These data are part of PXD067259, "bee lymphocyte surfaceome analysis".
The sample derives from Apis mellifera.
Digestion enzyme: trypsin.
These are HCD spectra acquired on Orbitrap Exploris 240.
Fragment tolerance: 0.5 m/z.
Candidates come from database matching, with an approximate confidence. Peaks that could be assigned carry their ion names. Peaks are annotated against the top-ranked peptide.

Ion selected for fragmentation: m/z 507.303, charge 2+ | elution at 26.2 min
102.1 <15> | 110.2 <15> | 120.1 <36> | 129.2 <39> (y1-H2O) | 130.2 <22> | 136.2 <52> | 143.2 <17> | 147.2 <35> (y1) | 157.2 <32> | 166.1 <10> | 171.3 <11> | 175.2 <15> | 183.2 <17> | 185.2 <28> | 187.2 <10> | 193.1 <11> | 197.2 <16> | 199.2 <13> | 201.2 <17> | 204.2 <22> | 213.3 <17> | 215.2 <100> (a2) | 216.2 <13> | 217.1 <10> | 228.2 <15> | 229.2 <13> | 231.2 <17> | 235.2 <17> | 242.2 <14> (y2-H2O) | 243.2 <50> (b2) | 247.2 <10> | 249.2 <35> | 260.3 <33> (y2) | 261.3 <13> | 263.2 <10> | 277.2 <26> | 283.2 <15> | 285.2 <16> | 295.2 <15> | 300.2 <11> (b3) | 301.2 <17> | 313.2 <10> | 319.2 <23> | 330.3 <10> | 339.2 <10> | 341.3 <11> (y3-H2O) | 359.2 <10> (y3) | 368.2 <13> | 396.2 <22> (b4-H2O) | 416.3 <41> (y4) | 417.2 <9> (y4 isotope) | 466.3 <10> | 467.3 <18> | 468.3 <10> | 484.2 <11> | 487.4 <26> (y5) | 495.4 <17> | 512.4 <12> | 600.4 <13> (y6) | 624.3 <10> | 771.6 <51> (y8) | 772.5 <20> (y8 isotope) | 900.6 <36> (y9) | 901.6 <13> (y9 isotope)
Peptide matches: {"IEGNLAGVLK": "very high, 99%"}
Mods: none
Formula: C45H80N12O14
Monoisotopic mass: 1012.5917 Da
Explained intensity: 41%
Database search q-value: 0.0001
Taxon: Apis mellifera
Precursor neutral mass: 1012.591 Da
Residues the ladder does not order: none